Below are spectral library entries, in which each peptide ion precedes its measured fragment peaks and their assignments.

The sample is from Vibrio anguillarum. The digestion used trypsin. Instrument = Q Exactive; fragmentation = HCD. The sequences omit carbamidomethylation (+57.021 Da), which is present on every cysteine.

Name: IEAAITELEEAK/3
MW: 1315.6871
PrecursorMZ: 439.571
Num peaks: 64
102.0554 100 Imm-E
120.0810 9
129.1024 62 y1-H2O
130.0500 15
130.0864 33 y1-NH3
131.1180 7
143.0816 8 internal AA
147.1128 54 y1
155.0816 7
157.1336 15 internal AI-CO
173.0921 11 internal EA-CO
175.1191 8
183.0766 6 internal EA-H2O
185.0921 9
185.1284 7 internal AI
197.1285 30
200.1395 12 y2-H2O
201.0871 17 internal EA
201.1234 7 y2-NH3
203.1026 17 internal TE-CO
211.1443 13
213.0870 13 internal TE-H2O
215.1391 53 a2
218.1500 77 y2
225.1235 9 b2-H2O
226.1183 7
231.0976 23 internal TE
235.6523 8
241.0820 11 internal EE-H2O
243.1340 86 b2
254.1136 7 internal EAA-H2O
256.1658 10 internal AAI
259.0926 17 internal EE
268.1657 9
272.1241 29 internal EAA
291.1684 9
295.1634 8 y5++
312.1182 6 internal EEA-H2O
314.1710 72 b3
317.2185 8
326.1707 10 internal ITE-H2O
326.2073 7
329.1819 43 y3-H2O
330.1295 10 internal EEA
339.2032 14
344.1821 8 internal ITE
347.1925 28 y3
354.1656 9 internal ELE-H2O
355.1613 6
357.2130 27 a4
370.6765 7
372.1767 13 internal ELE
385.2082 59 b4
397.2080 8
458.2243 22 y4-H2O
468.2457 23
470.2982 6
476.2354 45 y4
589.3195 43 y5
603.3716 6
700.3507 11 y6-H2O
718.3625 15 y6
763.4023 6
819.4078 7 y7
Match probability: 99%

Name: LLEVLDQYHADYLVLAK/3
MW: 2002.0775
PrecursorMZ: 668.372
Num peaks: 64
143.1180 3
147.1129 43 y1
157.1336 7 internal LA-CO
159.0918 15
159.1129 9
169.1338 8
173.1286 15
175.1192 20
183.1131 15
183.1494 8
185.1288 4 internal LA
185.1653 16 internal VL-CO
187.0713 4 internal AD
187.1442 9
197.1285 9
199.1807 100 a2
200.1396 10 y2-H2O
201.1235 28 y2-NH3
207.1133 7
211.1077 3 internal EV-H2O
211.1444 9
213.1600 11 internal VL
215.1392 21 internal LE-CO
218.1501 34 y2
226.0822 3
226.1188 7
227.1755 42 b2
228.1347 7
229.1186 23 internal EV
232.1409 4
233.0928 8
243.1343 20 internal LE
244.0929 13 internal DQ
249.1599 23 internal YL-CO
258.1084 4
277.1554 8 internal YL
304.1295 11
324.1919 3 internal LEV-H2O
329.1828 7
331.2339 21 y3
342.2026 7 internal LEV
356.2186 10 b3
357.1776 9 internal LDQ
359.0291 11
361.0264 3
430.3044 3 y4
488.3216 3
515.2900 9 y9++
558.3392 3
613.3651 3
652.3428 4 y11-NH3++
705.3427 8
718.3655 6 y12++
748.3603 7
774.4096 4
775.4100 14
824.9388 3
889.4653 3
892.5212 6 y8
900.4416 11
1029.5759 7 y9
1218.5784 8
1347.6174 3
1348.6217 4
Match probability: 90%

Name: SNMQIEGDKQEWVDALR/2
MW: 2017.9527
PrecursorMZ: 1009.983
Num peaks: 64
147.1128 4
149.0743 8
157.0609 8
157.1336 4
158.0925 5 y1-NH3
159.0916 3 Imm-W
167.0453 4
174.0874 3 a2
175.1191 38 y1
185.0559 9 b2-NH3
196.1445 2
197.1286 4
202.0823 100 b2
214.1551 6 internal QI-CO
215.1391 2 internal IE-CO
240.0982 9
242.1503 6 internal QI
243.1337 4 internal IE
244.1291 2 internal DK
246.0910 3 internal NM
260.1065 39 internal MQ
271.1765 4 y2-NH3
288.1013 10
288.2039 6 y2
305.1281 5 a3
315.1125 5 b3-H2O
316.0961 13 b3-NH3
331.1983 6
333.1227 45 b3
350.1497 21
359.2402 75 y3
373.1902 5 internal MQI
374.1501 6 internal NMQ
396.1520 2
426.1441 2
443.1714 4 b4-H2O
444.1535 10 b4-NH3
461.1815 27 b4
474.2677 22 y4
502.2302 2 b9++
512.2190 4
529.2443 2
546.2713 4 a5
557.2389 5 b5-NH3
573.3377 10 y5
574.2652 10 b5
759.4138 18 y6
779.8995 6 y13++
780.3979 6 y13++ isotope
834.9216 2 y14-H2O++
835.4197 6 y14-NH3++
844.4288 4
888.4589 11 y7
909.4463 4 y15++
909.9484 6 y15++ isotope
999.4975 3 y8-NH3
1001.4786 5 prec-NH3++
1016.5194 10 y8
1144.6128 16 y9
1259.6438 7 y10
1316.6614 22 y11
1428.6876 5 y12-NH3
1445.7037 24 y12
1558.7953 11 y13
Match probability: 99%

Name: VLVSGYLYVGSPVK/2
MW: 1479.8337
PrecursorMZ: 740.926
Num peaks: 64
102.0553 3
104.0533 9
110.0716 19
116.0710 4
120.0810 21
129.1024 20 y1-H2O
130.0865 12 y1-NH3
136.0758 30 Imm-Y
143.0815 2
143.1180 3
147.1129 21 y1
157.0973 3 internal VG
159.0919 4
159.1129 6 internal VS-CO
161.0921 3
169.1335 7 internal PV-CO
171.0764 3
175.0901 4
175.1188 5
183.1493 3
185.0923 3 internal SP
185.1649 100 a2
187.1078 11 internal VS
197.1286 8 internal PV
198.0873 3
199.1076 3
199.1806 9
200.1394 3
213.1598 94 b2
215.1392 3
216.0982 3
219.0801 4
221.0921 3 internal GY
226.1186 5 internal VSG-H2O
227.1754 5
228.1344 3
242.1499 2
244.1292 5 internal VSG
244.1655 6
246.1812 3 y2
249.1597 3 internal YL-CO
267.2068 3
277.1543 5 internal YL
300.1918 4 internal LVS
308.1242 10 internal SGY
312.2281 4 b3
327.2029 7
339.2028 2
343.2340 23 y3
379.1979 5
398.2400 7
407.1921 3 internal VSGY
421.2085 6 internal SGYL
430.2670 7 y4
469.2773 4 y5-H2O
487.2877 14 y5
520.2781 4
586.3565 7 y6
749.4193 9 y7
862.5012 4 y8
1025.5641 3 y9
1082.5884 5 y10
1169.6207 11 y11
1268.6879 5 y12
Match probability: 99%

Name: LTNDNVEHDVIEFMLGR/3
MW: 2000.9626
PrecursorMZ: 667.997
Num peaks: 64
142.1228 70
147.1128 23
152.1071 38
157.0973 26
158.0924 14 y1-NH3
169.1335 28
175.1190 53 y1
179.0816 15
187.1442 91 a2
197.1287 17 b2-H2O
198.0874 29 internal TN-H2O
199.1809 25
201.1234 16
207.0766 15
214.1190 12 internal NV
215.1390 69 b2
216.0980 22 internal TN
217.1370 22
228.1344 14
230.0773 46 internal ND
231.1133 18
232.1404 30 y2
233.1648 100
243.1341 24 internal IE
249.1237 23 internal EF-CO
249.1602 12
253.0932 21 internal HD
261.1599 54
270.1815 21
277.1183 17 internal EF
279.1704 11
287.0556 14
304.1620 16
327.0930 12
344.1202 31 internal NDN
345.2250 43 y3
359.0288 17
378.1647 11
382.1355 18 internal EHD
390.2013 39 internal IEF
421.1733 16
445.1690 11 internal TNDN
476.2644 37 y4
608.8105 22 y10++
614.4000 28
623.3334 63 y5
691.3365 15
705.3420 14
727.4833 15
752.3764 61 y6
780.3906 15
865.4614 53 y7
885.9131 11
886.4139 13
894.4269 24 y15++
900.4387 13
920.4471 25
923.3822 14
944.9476 18 y16++
964.5305 29 y8
1038.4517 12 b9
1079.5586 37 y9
1216.6184 29 y10
1345.6541 19 y11
Match probability: 99%

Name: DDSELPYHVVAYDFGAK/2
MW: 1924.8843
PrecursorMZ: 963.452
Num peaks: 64
136.0757 56 Imm-Y
138.0549 13
138.0664 8
147.1129 87 y1
168.0659 6
169.1332 17
175.1192 6
183.1492 8
185.0559 27
185.0925 7
199.0715 67 internal SE-H2O
200.1404 6 y2-H2O
203.0664 12 a2
205.0979 6 internal FG
209.1399 20 internal HV-CO
215.1393 6
216.0982 12
217.0823 48 internal SE
218.1505 43 y2
231.0613 55 b2
233.1287 33
235.1081 6 internal AY
237.1351 36 internal HV
244.1657 13
275.1716 52 y3
287.0552 7
290.0981 9 a3
300.0827 71 b3-H2O
301.1297 20 internal YH
309.2717 6
314.0982 10 internal DSE-H2O
318.0932 46 b3
330.1653 12 internal SEL
332.1096 7 internal DSE
342.0931 7
398.1831 52 internal PYH
401.1304 7
419.1419 11 a4
422.2401 100 y4
428.1918 7
429.1259 88 b4-H2O
447.1360 42 b4
487.2876 6
488.2368 8
497.2508 20 internal PYHV
537.2678 22 y5
553.1056 6
578.2642 6 b10++
596.3204 21 internal PYHVV
635.4814 6
667.3557 19 internal PYHVVA
683.8426 6 y12++
771.3663 28 y7
830.4242 9
870.4346 24 y8
887.5082 7
969.5034 9 y9
1042.5214 6
1056.4513 8
1212.6624 35
1222.5109 7
1292.6279 8
1366.6843 26 y12
1758.0524 9
Match probability: 99%